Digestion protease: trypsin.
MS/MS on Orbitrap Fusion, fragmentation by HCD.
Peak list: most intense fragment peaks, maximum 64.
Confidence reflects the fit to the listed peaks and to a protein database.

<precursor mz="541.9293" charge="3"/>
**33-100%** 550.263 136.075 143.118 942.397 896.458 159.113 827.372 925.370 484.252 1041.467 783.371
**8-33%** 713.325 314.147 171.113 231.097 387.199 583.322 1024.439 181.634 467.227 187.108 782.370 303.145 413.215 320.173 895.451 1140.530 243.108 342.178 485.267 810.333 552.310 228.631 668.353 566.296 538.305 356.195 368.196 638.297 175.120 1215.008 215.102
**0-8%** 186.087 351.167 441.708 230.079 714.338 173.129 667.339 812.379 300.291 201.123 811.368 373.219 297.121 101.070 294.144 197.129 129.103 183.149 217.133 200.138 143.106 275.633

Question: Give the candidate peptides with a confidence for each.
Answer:
- AVANQVVDNYYRPD [0.99]

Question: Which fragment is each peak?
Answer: 101.070 [Q immonium]; 136.075 [Y immonium]; 143.118 [a2]; 171.113 [b2]; 186.087 [int. AN]; 187.108 [int. VD-CO]; 215.102 [int. VD]; 230.079 [int. DN]; 231.097 [y2]; 243.108 [int. NQ]; 275.633 [y4²⁺]; 314.147 [int. ANQ]; 320.173 [int. YR]; 342.178 [int. NQV]; 356.195 [b4]; 387.199 [y3]; 413.215 [int. VANQ]; 467.227 [b5-NH3]; 484.252 [b5]; 550.263 [y4]; 566.296 [b6-NH3]; 583.322 [b6]; 713.325 [y5]; 810.333 [y6-NH3]; 827.372 [y6]; 925.370 [y7-NH3]; 942.397 [y7]; 1024.439 [y8-NH3]; 1041.467 [y8]; 1140.530 [y9]